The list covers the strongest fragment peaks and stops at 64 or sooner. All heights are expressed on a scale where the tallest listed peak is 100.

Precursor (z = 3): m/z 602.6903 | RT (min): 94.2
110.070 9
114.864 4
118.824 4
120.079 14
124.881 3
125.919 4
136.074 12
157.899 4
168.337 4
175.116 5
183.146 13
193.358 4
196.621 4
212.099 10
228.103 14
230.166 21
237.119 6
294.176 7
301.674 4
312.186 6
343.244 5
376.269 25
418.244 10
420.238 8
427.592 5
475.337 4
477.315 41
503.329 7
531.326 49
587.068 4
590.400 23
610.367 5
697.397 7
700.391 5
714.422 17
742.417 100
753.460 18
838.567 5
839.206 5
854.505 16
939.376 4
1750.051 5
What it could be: {"[TMT6plex]-TSLPNPITYLTK[TMT6plex]": 0.99}
Modified residues: a TMT 6/10/11-plex tag on the N-terminus and a TMT 6/10/11-plex tag on K12
Elemental formula: C78[13C]8H142N16[15N]2O23
Calculated monoisotopic mass: 1805.0704 Da
Share of listed intensity explained: 71%
Cleavages seen: 8 of 11
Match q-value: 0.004
From protein: NADH dehydrogenase [ubiquinone] 1 beta subcomplex subunit 10 (Ndufb10, Q9DCS9)
Position in protein: 24-35
Measured neutral mass: 1805.049 Da
Peptide ends: one end was not made by the enzyme
Stretches of unproven order: T1-S2, P4-N5, P6-I7
Fragment annotation: 136.074: Y immonium | 212.099: int. PN | 230.166: tag ion | 294.176: int. PIT-H2O | 312.186: int. PIT | 376.269: y1 | 418.244: b2 | 477.315: y2 | 503.329: a3 | 531.326: b3 | 590.400: y3 | 610.367: b4-H2O | 714.422: a5 | 742.417: b5 | 753.460: y4 | 854.505: y5

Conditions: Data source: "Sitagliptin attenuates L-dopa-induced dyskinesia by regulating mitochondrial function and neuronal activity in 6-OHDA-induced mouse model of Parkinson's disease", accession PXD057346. In terms of species, the sample is from Mus musculus. The study tests whether sitagliptin, an antidiabetic drug, reduces L-dopa-induced dyskinesia in a mouse model of Parkinson's disease made by unilateral 6-OHDA lesion. Lesioned mice received L-dopa with vehicle or with sitagliptin for 11 days, and striatal proteomes were compared by TMT 11-plex labelling with high-pH fractionation. Digest: trypsin. How were the spectra acquired? On Orbitrap Exploris 240, using HCD.